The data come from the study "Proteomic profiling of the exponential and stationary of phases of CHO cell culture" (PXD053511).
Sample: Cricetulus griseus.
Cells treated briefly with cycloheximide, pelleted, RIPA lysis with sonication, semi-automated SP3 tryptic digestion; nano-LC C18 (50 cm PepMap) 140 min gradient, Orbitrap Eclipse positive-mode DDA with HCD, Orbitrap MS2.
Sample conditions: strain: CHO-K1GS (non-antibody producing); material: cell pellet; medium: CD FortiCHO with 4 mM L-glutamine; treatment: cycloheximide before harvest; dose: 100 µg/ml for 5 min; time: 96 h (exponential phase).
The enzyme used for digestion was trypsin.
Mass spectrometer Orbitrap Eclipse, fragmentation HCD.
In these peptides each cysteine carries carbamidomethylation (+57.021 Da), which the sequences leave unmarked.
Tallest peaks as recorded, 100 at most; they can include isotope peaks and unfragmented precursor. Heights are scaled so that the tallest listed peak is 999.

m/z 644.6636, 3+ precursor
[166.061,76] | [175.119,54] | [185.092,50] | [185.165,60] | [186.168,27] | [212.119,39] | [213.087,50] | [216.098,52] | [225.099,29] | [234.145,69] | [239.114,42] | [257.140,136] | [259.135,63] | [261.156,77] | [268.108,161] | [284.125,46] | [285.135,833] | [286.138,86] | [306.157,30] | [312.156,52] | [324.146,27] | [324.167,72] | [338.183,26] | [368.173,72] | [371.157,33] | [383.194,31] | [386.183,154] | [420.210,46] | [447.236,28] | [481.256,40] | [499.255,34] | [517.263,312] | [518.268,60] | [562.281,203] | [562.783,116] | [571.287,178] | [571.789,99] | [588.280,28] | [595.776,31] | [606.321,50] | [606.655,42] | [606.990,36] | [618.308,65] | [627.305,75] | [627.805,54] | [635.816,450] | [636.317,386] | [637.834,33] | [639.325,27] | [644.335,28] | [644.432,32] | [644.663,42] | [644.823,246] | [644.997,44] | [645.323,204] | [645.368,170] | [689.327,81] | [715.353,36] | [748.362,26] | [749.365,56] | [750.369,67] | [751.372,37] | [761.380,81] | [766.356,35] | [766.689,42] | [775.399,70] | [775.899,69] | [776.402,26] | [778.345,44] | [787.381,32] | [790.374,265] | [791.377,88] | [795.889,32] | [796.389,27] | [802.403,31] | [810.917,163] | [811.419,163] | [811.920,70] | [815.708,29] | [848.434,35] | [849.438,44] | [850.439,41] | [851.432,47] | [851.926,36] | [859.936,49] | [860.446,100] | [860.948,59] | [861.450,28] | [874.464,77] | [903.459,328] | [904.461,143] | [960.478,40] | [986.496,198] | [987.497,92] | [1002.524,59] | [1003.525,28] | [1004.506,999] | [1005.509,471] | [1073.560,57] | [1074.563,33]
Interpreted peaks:
261.156: y2 +NK
637.834: y10²⁺
775.399: y12²⁺ +FQ
810.917: y13²⁺ +A
860.446: y14²⁺ +V
606.321: y15³⁺ +P
213.087: b2 +DP
312.156: b3 +V
383.194: b4 +A
715.353: b12²⁺
802.403: y13-NH3²⁺
185.092: a2
644.663: parent³⁺
606.655: y15³⁺ M+1
606.990: y15³⁺ M+2
644.997: parent³⁺ M+1
775.899: y12²⁺ M+1
776.402: y12²⁺ M+2
811.419: y13²⁺ M+1
811.920: y13²⁺ M+2
860.948: y14²⁺ M+1
861.450: y14²⁺ M+2
Possible peptides:
#1 DPVAFQHQHQQLLENK - very likely
Elemental formula: C85H130N26O26
Monoisotopic mass: 1930.9650 Da
Matched intensity: 13%
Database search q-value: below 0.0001
Measured neutral mass: 1930.969 Da
Probably co-isolated: FHTITTSYYR (2+, m/z 644.82): y1 175.119, b2 285.135, y2 338.183, b3 386.183, y4 588.280, y5 689.327, y6 790.374, y7 903.459, y8 1004.506